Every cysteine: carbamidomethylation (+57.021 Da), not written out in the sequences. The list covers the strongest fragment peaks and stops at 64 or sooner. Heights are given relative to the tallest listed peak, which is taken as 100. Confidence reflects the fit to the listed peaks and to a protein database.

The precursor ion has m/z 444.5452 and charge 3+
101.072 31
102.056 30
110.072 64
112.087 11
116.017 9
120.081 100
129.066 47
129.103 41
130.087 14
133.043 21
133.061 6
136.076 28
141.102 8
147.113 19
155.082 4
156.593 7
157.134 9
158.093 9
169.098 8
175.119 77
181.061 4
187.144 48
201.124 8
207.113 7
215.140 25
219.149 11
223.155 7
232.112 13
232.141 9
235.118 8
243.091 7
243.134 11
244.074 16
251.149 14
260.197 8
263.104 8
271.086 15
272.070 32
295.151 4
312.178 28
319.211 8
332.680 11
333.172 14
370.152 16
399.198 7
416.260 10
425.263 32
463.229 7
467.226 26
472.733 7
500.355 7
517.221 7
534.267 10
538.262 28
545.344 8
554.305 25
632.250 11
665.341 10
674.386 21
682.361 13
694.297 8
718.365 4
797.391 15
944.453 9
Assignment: QCVFDQELHR (0.99)
Modifications: only the fixed ones
Monoisotopic mass: 1330.6088 Da
Intensity explained: 59%
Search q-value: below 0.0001
From protein: Laminin subunit gamma-2 (Lamc2, Q61092)
Position in protein: 36-45
Species: Mus musculus
Neutral mass: 1330.614 Da
Residues whose order the peaks leave open: Q1-V3
Peak labels: a1 (101.07) | imm(E) (102.06) | imm(H) (110.07) | imm(R-NH3) (112.09) | imm(F) (120.08) | imm(C(cam)) (133.04) | y2^2 (156.59) | y1-NH3 (158.09) | y1 (175.12) | internal-EL-CO (215.14) | internal-LH-CO (223.16) | internal-EL (243.13) | internal-LH (251.15) | internal-FD (263.10) | b2-H2O (271.09) | b2-NH3 (272.07) | y2-NH3 (295.15) | y2 (312.18) | y5-H2O^2 (332.68) | y5-NH3^2 (333.17) | b3-H2O (370.15) | y6^2 (399.20) | y3 (425.26) | y7^2 (472.73) | b4-H2O (517.22) | y4 (554.31) | b5-H2O (632.25) | y5-NH3 (665.34) | y5 (682.36) | y6 (797.39) | y7 (944.45)

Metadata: The sample was prepared from Mus musculus. Proteins were proteolysed with trypsin. Run on Q Exactive.